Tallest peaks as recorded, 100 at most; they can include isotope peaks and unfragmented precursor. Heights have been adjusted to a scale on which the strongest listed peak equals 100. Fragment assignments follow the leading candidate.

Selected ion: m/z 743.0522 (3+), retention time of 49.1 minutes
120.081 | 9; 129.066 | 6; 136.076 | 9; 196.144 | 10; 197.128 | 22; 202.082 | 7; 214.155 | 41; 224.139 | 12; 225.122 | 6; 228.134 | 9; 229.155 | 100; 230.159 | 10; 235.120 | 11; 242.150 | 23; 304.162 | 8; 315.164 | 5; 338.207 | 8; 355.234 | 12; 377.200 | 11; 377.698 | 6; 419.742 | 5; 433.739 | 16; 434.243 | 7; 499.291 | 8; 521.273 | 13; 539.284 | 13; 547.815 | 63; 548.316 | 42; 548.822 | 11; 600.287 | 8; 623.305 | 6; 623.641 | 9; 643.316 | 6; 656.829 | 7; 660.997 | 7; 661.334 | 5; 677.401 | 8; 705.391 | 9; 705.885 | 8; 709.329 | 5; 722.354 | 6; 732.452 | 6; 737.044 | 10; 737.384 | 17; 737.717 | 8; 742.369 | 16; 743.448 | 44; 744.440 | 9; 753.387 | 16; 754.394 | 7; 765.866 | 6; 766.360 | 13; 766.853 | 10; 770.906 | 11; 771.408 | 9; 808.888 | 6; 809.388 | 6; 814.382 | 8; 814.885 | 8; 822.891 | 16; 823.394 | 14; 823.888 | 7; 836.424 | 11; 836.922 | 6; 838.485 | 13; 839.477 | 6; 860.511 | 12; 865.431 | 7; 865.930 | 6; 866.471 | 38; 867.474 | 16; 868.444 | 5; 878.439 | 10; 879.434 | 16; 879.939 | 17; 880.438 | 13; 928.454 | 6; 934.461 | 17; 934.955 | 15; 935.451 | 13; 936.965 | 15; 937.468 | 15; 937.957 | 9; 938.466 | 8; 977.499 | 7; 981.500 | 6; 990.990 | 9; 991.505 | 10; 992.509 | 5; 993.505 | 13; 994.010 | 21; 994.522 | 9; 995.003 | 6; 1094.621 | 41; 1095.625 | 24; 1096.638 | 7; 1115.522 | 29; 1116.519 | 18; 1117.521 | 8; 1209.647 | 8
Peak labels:
  229.155 y2 +PL
  732.452 y6
  860.511 y7 +Q
  499.291 y8^2 +H
  1094.621 y9 +P
  547.815 y9^2
  1209.647 y10 +D
  705.391 y12^2 +TV
  770.906 y13^2 +M
  836.424 y14^2 +M
  936.965 y16^2 +NS
  993.505 y17^2 +L
  242.150 b2 +QL
  355.234 b3 +L
  928.454 y16-NH3^2
  224.139 b2-H2O
  225.122 b2-NH3
  338.207 b3-NH3
  539.284 b5-NH3
  1115.522 b10-H2O
  934.461 b16-H2O^2
  990.990 b17-H2O^2
  214.155 a2
  737.044 precursor-H2O^3
  737.384 precursor-NH3^3
  202.082 NS internal
  228.134 LN internal
  235.120 PH internal
  315.164 LNS internal
  753.387 PHQRPH internal
  230.159 y2 M+1
  548.316 y9^2 M+1
  548.822 y9^2 M+2
  737.717 precursor-NH3^3 M+1
  754.394 PHQRPH internal M+1
  771.408 y13^2 M+1
  836.922 y14^2 M+1
  934.955 b16-H2O^2 M+1
  935.451 b16-H2O^2 M+2
  937.468 y16^2 M+1
  994.010 y17^2 M+1
  1095.625 y9 M+1
  1116.519 b10-H2O M+1
  1117.521 b10-H2O M+2
Hits:
1) QLLNSMMTVDPHQRPHIPL	confident
Modifications: none
Elemental formula: C97H159N29O27S2
Calculated monoisotopic mass: 2226.1402 Da
Share of listed intensity explained: 57%
Bond coverage: 11 of 18
Protein: Serine/threonine-protein kinase 16 (STK16, O75716)
Observed mass: 2226.135 Da

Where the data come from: Sampled organism(s): Homo sapiens. Fragmentation was carried out by HCD.